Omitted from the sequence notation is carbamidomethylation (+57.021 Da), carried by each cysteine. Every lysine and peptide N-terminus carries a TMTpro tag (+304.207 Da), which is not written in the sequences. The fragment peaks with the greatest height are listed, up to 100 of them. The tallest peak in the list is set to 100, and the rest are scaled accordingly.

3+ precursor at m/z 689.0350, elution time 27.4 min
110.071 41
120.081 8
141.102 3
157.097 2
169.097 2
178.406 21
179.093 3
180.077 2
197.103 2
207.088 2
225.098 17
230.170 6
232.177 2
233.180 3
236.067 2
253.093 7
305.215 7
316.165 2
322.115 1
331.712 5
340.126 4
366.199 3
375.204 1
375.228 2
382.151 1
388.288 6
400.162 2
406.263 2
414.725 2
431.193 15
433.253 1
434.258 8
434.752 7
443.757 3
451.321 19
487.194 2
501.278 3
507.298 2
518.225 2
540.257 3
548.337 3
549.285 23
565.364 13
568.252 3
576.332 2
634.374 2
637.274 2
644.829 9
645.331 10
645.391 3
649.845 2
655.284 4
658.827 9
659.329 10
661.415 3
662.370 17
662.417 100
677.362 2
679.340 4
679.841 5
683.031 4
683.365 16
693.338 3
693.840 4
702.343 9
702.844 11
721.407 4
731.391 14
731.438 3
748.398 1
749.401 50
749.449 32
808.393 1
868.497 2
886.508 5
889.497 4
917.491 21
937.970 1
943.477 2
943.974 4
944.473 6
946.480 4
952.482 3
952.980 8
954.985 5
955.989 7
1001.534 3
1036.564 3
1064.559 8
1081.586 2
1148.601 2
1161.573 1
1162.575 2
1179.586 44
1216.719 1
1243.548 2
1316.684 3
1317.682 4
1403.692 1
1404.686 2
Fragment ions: y1 451.321 | y2 565.364 | y3 662.417 | y3++ 331.712 | y4 749.449 | y4++ 375.228 | y5 886.508 | y5++ 443.757 | y6 1001.534 | y7 1148.601 | y9 1316.684 | b1 434.258 | b2 549.285 | b3 662.370 | b4 749.401 | b6 917.491 | b7 1064.559 | b8 1179.586 | b9++ 658.827 | b10++ 702.343 | y2-NH3 548.337 | y3-NH3 645.391 | y4-H2O 731.438 | y5-H2O 868.497 | y5-H2O++ 434.752 | y9-H2O++ 649.845 | b4-H2O 731.391 | b8-H2O 1161.573 | b10-H2O++ 693.338 | a1 406.263 | a3 634.374 | a4 721.407 | a6 889.497 | a7 1036.564 | precursor-H2O+++ 683.031 | precursor-NH3+++ 683.365 | internal-PA-CO 141.102 | internal-PA 169.097 | internal-HS-CO 197.103 | internal-HS-H2O 207.088 | internal-HS 225.098 | internal-DH 253.093 | internal-PAF 316.165 | internal-DHS-H2O 322.115 | internal-DHS 340.126 | internal-FDH 400.162 | internal-PAFD 431.193 | internal-FDHS 487.194 | internal-PAFDH 568.252 | internal-PAFDHS 655.284 | imm. H 110.071 | imm. F 120.081 | whole tag 305.215 | b9++ iso1 659.329 | b10-H2O++ iso1 693.840 | b10++ iso1 702.844 | b8-H2O iso1 1162.575 | y9 iso1 1317.682
First choice: EDLSPAFDHSPNK, probability 99%
Calculated mass: 2064.0773 Da
Error: +2.8 ppm
Explained intensity: 80%
Bond coverage: 11 of 12
Taxon: Homo sapiens
Precursor neutral mass: 2064.083 Da

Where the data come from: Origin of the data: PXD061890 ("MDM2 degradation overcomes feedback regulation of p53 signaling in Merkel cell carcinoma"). Organism(s): Homo sapiens. The enzyme used for digestion was trypsin. Setup: Orbitrap Fusion Lumos, HCD.